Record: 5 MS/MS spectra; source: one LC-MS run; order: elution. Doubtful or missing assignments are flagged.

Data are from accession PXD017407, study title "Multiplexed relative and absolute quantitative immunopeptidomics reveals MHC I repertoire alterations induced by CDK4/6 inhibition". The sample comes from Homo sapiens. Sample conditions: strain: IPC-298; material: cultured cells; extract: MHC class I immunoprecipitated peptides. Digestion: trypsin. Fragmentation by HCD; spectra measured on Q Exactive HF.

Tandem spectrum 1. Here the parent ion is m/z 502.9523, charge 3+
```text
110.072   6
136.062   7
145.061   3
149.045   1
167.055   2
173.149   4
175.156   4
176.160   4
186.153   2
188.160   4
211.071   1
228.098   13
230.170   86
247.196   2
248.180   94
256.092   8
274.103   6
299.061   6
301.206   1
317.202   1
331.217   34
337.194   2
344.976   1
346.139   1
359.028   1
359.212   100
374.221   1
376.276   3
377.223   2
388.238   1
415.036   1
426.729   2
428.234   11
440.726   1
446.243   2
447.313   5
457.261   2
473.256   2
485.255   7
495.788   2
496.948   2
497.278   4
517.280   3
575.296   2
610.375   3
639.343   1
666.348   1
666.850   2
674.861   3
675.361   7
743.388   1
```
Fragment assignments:
110.072	H immonium
230.170	tag ion
301.206	b1
337.194	b4++
374.221	y4++
376.276	y1
440.726	b6-NH3++
447.313	y2
495.788	y6++
496.948	parent-H2O+++
497.278	parent-NH3+++
517.280	b3
610.375	y3
743.388	b5-NH3
Peptide call: [+229.1629]-ATDRSHYAK[+229.1629]
Confidence: good, 90%

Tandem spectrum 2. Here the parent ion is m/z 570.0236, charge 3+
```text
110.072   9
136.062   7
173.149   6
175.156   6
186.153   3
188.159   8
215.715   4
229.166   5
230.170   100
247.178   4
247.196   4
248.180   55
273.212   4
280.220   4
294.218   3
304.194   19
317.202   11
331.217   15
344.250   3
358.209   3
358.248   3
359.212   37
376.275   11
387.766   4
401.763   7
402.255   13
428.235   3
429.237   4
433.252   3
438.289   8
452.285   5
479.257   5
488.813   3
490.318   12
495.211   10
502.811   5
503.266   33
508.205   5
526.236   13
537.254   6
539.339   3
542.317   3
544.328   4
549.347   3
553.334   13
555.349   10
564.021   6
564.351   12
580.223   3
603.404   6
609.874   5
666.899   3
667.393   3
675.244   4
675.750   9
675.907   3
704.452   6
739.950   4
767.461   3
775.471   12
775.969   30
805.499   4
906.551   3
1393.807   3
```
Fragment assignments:
230.170	tag ion
294.218	b1++
358.248	b2++
376.275	y1
401.763	b3++
452.285	b4++
490.318	y2
502.811	b5++
564.021	parent-H2O+++
564.351	parent-NH3+++
609.874	b7++
666.899	b8++
704.452	y4
805.499	y5
906.551	y6
Peptide call: [+229.1629]-K[+229.1629]QSTTLTNK[+229.1629]
Confidence: fair, 75%
Could also be: [+229.1629]-K[+229.1629]QSTTTLNK[+229.1629] (speculative, 15%)
These differ by one swap of neighbours.

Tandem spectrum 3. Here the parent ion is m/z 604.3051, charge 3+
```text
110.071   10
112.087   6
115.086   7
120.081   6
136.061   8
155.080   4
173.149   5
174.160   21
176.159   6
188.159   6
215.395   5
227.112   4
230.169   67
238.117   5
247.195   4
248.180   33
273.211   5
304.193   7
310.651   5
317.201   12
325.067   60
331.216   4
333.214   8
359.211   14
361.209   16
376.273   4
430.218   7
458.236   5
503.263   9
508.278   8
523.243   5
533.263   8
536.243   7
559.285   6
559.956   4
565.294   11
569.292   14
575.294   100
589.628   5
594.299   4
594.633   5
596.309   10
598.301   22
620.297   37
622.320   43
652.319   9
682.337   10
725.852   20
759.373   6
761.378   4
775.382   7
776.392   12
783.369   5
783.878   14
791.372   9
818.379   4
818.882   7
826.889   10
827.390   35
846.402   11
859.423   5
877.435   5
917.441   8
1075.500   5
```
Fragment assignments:
112.087	R-NH3 immonium
120.081	F immonium
230.169	tag ion
310.651	y6++
333.214	a1
361.209	b1
508.278	b2
523.243	y5
565.294	b3
596.309	b10++
598.301	parent-H2O+++
620.297	y6
622.320	b4
652.319	y14++
725.852	y15++
759.373	y7-NH3
775.382	b14++
776.392	b6
846.402	y8-NH3
859.423	b7-H2O
877.435	b7
917.441	y9-NH3
1075.500	y11-NH3
Peptide call: [+229.1629]-MFGGPGTASRPSSSRS
Confidence: firm, 99%

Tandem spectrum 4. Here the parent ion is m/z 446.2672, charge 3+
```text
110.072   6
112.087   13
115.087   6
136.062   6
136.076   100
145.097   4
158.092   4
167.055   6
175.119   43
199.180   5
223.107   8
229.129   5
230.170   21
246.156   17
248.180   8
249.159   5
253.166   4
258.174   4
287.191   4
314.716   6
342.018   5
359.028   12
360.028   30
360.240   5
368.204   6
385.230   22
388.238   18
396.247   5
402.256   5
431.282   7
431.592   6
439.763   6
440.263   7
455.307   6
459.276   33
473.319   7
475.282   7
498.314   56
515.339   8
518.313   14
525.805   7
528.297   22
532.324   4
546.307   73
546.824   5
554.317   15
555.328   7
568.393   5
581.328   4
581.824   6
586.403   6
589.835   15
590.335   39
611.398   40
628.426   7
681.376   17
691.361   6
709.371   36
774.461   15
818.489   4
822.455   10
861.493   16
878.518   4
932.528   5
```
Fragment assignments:
112.087	R-NH3 immonium
136.076	Y immonium
158.092	y1-NH3
175.119	y1
229.129	y2-NH3
230.170	tag ion
246.156	y2
258.174	y4++
287.191	b1
314.716	y5++
360.240	a2
385.230	y3-NH3
388.238	b2
396.247	y6++
402.256	y3
431.282	a3
439.763	y7++
440.263	parent-H2O+++
459.276	b3
475.282	y8++
498.314	y4-NH3
515.339	y4
518.313	a4
525.805	y9++
528.297	b4-H2O
546.307	b4
611.398	y5-NH3
628.426	y5
681.376	a5
691.361	b5-H2O
709.371	b5
774.461	y6-NH3
822.455	b6
861.493	y7-NH3
878.518	y7
932.528	y8-NH3
Peptide call: [+229.1629]-GTASYLIRAR
Confidence: firm, 99%

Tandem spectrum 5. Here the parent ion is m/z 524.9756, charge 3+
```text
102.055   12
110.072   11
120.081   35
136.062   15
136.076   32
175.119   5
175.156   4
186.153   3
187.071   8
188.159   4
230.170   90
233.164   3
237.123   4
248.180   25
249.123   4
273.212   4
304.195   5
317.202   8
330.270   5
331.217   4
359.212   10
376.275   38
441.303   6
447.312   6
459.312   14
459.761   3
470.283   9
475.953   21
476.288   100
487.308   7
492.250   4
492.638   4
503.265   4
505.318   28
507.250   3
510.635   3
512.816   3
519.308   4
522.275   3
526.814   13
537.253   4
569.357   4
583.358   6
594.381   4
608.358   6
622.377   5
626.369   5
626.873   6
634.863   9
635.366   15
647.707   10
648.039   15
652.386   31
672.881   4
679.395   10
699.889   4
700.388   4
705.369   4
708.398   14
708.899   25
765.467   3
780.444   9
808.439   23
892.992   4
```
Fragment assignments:
102.055	E immonium
120.081	F immonium
136.076	Y immonium
230.170	tag ion
330.270	a1
376.275	y1
441.303	b2-H2O
459.312	b2
487.308	y2-H2O
505.318	y2
594.381	a3
622.377	b3
635.366	y3-NH3
652.386	y3
679.395	b4
765.467	y4
780.444	a5
808.439	b5
Peptide call: K[+229.1629]TYGEIFEK[+229.1629]
Confidence: good, 85%